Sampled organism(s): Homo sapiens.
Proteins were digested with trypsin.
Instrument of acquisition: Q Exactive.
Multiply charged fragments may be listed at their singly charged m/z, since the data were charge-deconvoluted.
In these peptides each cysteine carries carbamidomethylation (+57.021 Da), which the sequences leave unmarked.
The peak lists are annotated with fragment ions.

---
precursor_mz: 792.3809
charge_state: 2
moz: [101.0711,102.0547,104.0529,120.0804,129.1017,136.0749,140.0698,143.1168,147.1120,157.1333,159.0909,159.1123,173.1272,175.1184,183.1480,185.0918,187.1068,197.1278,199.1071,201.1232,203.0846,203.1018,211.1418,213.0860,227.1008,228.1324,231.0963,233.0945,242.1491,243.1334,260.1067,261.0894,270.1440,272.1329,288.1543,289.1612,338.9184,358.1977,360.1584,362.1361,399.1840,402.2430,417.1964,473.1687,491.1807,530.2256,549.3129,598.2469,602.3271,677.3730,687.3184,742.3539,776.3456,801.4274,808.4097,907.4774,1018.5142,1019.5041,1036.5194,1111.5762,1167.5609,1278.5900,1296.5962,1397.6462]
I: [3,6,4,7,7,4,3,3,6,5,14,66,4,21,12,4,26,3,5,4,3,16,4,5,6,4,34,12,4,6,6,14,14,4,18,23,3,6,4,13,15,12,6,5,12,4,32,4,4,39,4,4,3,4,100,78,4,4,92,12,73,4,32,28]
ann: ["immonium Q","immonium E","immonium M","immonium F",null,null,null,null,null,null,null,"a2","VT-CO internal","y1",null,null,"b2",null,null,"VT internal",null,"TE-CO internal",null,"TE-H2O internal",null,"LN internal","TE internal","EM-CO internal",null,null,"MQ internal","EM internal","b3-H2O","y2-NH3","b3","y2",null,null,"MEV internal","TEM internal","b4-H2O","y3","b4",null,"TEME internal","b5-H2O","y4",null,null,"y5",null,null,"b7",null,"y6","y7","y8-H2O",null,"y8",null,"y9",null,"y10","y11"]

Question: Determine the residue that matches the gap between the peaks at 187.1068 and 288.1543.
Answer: That is a gap of 101.0475, so it matches threonine (T) (residue mass 101.0477).

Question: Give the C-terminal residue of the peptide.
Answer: That is arginine (R).

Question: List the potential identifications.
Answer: SVTEMEVMQFLNR
Confidence: confident

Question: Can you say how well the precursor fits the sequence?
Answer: The calculated m/z equals 792.3815; accordingly, the error equals -0.7 ppm.

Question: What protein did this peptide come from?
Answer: Telomerase protein component 1 (TEP1, Q99973), residues 1003 to 1015.